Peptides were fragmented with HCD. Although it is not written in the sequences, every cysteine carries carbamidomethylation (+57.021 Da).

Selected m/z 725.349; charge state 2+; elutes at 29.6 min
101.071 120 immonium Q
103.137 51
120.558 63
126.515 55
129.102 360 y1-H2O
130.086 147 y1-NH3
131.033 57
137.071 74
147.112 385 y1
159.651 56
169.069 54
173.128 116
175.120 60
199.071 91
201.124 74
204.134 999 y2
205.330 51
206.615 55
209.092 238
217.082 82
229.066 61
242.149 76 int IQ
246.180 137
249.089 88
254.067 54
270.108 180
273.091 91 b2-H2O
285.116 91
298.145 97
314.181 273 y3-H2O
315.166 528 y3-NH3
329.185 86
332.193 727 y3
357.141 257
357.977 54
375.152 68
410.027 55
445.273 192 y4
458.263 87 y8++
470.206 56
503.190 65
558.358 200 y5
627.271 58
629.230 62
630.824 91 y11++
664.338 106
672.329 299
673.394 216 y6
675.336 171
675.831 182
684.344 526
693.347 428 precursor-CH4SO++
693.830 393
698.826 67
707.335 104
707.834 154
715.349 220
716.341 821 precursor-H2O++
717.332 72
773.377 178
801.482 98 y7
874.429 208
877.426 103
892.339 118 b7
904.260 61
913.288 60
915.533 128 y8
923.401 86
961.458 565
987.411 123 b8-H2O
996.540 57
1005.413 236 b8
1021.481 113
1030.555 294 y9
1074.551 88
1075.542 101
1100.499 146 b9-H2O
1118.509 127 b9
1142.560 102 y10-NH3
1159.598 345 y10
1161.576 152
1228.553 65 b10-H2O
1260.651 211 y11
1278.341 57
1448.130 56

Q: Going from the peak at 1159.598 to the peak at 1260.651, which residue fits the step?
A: The peaks are 101.053 apart, matching threonine (T) with residue mass 101.048.

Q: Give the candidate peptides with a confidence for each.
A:
* (ac)-M(ox)TEDNKDLIQGK: 0.99